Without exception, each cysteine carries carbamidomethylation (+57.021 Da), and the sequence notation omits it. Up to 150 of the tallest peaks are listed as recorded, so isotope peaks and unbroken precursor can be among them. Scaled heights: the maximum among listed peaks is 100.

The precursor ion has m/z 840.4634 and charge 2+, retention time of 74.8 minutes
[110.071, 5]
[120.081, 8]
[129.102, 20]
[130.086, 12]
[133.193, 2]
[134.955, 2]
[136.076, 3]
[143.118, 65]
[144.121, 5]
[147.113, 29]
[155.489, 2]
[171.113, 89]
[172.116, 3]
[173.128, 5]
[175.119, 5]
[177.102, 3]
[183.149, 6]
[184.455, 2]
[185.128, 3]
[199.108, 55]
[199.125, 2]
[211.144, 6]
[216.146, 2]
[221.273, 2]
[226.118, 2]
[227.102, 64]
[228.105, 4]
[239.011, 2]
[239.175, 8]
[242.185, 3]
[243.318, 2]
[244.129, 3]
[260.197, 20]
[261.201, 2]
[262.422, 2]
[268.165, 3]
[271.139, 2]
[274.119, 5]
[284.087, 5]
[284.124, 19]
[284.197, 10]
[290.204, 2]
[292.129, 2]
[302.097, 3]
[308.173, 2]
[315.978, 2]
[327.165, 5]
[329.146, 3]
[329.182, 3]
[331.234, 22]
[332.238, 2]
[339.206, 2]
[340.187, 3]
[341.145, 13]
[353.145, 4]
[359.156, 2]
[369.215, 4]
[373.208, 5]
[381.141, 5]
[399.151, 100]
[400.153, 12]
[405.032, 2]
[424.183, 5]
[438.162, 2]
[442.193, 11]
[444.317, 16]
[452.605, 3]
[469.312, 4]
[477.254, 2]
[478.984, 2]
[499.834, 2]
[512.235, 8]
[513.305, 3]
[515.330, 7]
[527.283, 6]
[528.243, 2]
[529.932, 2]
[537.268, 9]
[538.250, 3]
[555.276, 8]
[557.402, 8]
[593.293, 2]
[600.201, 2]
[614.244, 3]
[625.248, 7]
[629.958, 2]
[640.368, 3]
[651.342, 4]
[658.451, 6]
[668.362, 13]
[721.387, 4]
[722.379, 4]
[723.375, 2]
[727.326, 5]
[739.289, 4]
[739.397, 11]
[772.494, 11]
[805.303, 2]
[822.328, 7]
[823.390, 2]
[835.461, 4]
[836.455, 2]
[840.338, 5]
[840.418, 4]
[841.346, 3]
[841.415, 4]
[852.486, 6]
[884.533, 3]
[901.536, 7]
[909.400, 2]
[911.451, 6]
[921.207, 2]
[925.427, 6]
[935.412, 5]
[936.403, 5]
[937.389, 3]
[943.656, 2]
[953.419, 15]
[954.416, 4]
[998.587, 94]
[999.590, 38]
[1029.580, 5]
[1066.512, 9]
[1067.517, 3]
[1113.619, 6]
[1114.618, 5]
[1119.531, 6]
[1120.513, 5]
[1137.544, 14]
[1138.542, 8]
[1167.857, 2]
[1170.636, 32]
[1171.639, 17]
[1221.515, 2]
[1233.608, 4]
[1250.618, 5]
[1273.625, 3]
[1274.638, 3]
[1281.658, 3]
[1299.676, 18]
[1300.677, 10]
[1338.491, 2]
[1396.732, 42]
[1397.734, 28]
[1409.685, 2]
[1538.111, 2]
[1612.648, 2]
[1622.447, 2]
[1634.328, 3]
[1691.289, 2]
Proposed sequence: AVIPEGDPENTLLALK
ID confidence: 0.99
Monoisotopic mass: 1678.9142 Da; Precursor mass error: -1.1 ppm; Bond coverage: 14 of 15; Protein: Ras GTPase-activating-like protein IQGAP2 (IQGAP2, Q13576); Residues: 312-327; Observed mass: 1678.912 Da; Stretches of unproven order: A1-V2
What each peak is: [(399.151, "int(PEGD)"), (998.587, "y9"), (171.113, "b2"), (143.118, "a2"), (227.102, "int(PE)"), (199.108, "int(PE-CO)"), (1396.732, "y13"), (999.590, "y9 M+1"), (1170.636, "y11"), (147.113, "y1"), (1397.734, "y13 M+1"), (331.234, "y3"), (260.197, "y2"), (129.102, "y1-H2O"), (284.124, "int(PEG)"), (1299.676, "y12"), (1171.639, "y11 M+1"), (444.317, "y4"), (341.145, "int(PEN)"), (668.362, "int(PENTLL)"), (130.086, "y1-NH3"), (400.153, "int(PEGD) M+1"), (442.193, "int(PENT)"), (772.494, "y7"), (1300.677, "y12 M+1"), (284.197, "b3"), (555.276, "int(PENTL)"), (557.402, "y5"), (625.248, "int(PEGDPE)"), (901.536, "y8"), (1113.619, "y10"), (658.451, "y6"), (211.144, "int(IP)"), (183.149, "int(IP-CO)"), (1114.618, "y10 M+1"), (284.087, "int(EGD-H2O)"), (144.121, "a2 M+1"), (228.105, "int(PE) M+1"), (1281.658, "y12-H2O"), (340.187, "int(IPE)"), (172.116, "b2 M+1"), (185.128, "int(LA)"), (242.185, "y2-H2O"), (302.097, "int(EGD)"), (329.182, "int(NTL)"), (261.201, "y2 M+1"), (332.238, "y3 M+1")]

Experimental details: Organism: Homo sapiens. Spectra were acquired by HCD fragmentation.